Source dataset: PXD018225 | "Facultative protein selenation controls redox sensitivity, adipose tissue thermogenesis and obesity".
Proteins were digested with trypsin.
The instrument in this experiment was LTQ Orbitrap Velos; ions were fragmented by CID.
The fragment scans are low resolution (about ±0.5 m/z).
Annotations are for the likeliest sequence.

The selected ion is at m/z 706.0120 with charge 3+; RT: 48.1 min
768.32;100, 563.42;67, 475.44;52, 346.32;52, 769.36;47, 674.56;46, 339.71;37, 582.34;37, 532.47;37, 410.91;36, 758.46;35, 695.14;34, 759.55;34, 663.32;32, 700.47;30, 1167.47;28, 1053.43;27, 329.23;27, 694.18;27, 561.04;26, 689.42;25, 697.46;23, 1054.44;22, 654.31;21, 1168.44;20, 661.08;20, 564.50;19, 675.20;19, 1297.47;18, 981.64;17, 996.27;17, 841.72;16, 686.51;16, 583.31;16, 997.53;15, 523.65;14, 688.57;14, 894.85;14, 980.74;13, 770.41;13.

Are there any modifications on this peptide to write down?
Yes. Modification entry: a TMT 6/10/11-plex tag on the N-terminus and N-ethylmaleimide on C9.

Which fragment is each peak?
b(1) = 329.23, b(4)²⁺ = 346.32, b(5)²⁺ = 410.91, b(6)²⁺ = 475.44, b(7)²⁺ = 532.47, b(8)²⁺ = 561.04, b(3) = 563.42, b(3) iso1 = 564.50, y(4) = 582.34, y(4) iso1 = 583.31, b(9)²⁺ = 674.56, y(5) = 697.46, y(6) = 768.32, y(6) iso1 = 769.36, b(12)²⁺ = 841.72, y(14)²⁺ = 894.85, y(8) = 1053.43, y(8) iso1 = 1054.44, y(9) = 1167.47, y(9) iso1 = 1168.44

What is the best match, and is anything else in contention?
(+229.16)-VPHQEENGC(+125.05)ADFFIR
Conf.: very high, 99%